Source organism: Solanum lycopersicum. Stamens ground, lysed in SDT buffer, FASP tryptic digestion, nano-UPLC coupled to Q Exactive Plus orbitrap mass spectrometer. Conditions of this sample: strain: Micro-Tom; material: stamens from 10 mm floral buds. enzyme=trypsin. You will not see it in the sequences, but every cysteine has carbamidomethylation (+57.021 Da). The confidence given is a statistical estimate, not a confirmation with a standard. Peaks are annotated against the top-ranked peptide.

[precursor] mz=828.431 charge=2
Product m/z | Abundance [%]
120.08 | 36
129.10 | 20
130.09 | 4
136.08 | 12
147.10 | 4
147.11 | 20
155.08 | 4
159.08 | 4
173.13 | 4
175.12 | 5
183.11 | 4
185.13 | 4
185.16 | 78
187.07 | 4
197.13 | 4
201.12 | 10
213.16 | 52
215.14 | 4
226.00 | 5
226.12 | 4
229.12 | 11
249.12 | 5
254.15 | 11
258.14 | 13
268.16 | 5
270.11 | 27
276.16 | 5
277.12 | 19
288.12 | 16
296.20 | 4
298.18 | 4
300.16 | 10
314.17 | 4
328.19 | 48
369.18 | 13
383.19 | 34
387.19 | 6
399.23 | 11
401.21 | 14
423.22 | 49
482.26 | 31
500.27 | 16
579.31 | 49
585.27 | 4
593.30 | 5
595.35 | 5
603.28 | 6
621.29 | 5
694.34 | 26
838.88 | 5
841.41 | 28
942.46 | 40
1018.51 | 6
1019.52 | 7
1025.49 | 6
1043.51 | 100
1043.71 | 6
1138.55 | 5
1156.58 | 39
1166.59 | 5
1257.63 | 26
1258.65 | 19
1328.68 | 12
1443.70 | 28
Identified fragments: {"147.11": "y1+ +K", "276.16": "y2+ +E", "423.22": "y3+ +F", "579.31": "y5+ +GV", "694.34": "y6+ +D", "841.41": "y7+ +F", "942.46": "y8+ +T", "1043.51": "y9+ +T", "1156.58": "y10+ +I", "1257.63": "y11+ +T", "1328.68": "y12+ +A", "1443.70": "y13+ +D", "213.16": "b2+ +VL", "328.19": "b3+ +D", "399.23": "b4+ +A", "500.27": "b5+ +T", "129.10": "y1-H2O+", "130.09": "y1-NH3+", "258.14": "y2-H2O+", "1025.49": "y9-H2O+", "482.26": "b5-H2O+", "595.35": "b6-H2O+", "185.16": "a2+", "159.08": "internal DA-CO", "187.07": "internal DA", "197.13": "internal TI-H2O", "201.12": "internal LD-CO", "215.14": "internal TI", "229.12": "internal LD", "249.12": "internal TF", "270.11": "internal DAT-H2O", "277.12": "internal FE", "288.12": "internal DAT", "300.16": "internal LDA", "401.21": "internal LDAT", "120.08": "imm. F"}
ID: VLDATITTFDGVFEK
Confidence in the match: 0.99
Could also be: none
Elemental formula: C76H118N16O25
Theoretical neutral mass: 1654.8454 Da
Intensity explained: 81%
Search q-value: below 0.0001
Precursor neutral mass: 1654.847 Da